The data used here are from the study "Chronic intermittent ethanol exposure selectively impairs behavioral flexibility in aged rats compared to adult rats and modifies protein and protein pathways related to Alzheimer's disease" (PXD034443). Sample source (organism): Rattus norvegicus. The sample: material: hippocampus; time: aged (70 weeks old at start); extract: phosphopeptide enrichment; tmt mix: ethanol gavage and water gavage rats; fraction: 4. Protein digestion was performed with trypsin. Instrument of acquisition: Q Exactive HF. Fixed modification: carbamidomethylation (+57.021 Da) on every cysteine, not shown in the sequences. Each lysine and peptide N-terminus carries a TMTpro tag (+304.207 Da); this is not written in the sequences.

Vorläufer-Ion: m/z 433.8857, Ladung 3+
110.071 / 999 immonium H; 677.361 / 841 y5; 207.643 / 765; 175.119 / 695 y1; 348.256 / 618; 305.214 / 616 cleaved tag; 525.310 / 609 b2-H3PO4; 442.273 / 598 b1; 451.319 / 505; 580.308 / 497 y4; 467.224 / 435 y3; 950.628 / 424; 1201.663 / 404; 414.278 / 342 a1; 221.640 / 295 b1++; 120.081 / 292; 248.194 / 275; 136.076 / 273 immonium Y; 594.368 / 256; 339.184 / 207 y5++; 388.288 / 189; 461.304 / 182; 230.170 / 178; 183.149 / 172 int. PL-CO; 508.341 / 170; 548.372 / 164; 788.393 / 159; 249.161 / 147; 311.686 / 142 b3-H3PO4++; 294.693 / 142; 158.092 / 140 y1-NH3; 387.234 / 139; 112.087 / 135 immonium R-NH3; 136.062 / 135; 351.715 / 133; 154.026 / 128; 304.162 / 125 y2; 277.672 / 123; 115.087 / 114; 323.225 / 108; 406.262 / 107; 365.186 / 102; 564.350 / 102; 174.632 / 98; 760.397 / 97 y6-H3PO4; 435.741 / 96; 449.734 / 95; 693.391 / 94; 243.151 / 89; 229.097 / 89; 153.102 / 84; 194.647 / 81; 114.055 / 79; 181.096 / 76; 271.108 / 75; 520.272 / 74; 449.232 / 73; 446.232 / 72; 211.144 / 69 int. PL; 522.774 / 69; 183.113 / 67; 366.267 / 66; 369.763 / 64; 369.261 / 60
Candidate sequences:
* HT(ph)PLYER - 99%
Modifications: phosphorylation on T2; Formula: C49[13C]7H88N13[15N]2O18P; Bonds covered: 6 of 6; Precursor neutral mass: 1298.635 Da; Residues whose order the peaks leave open: none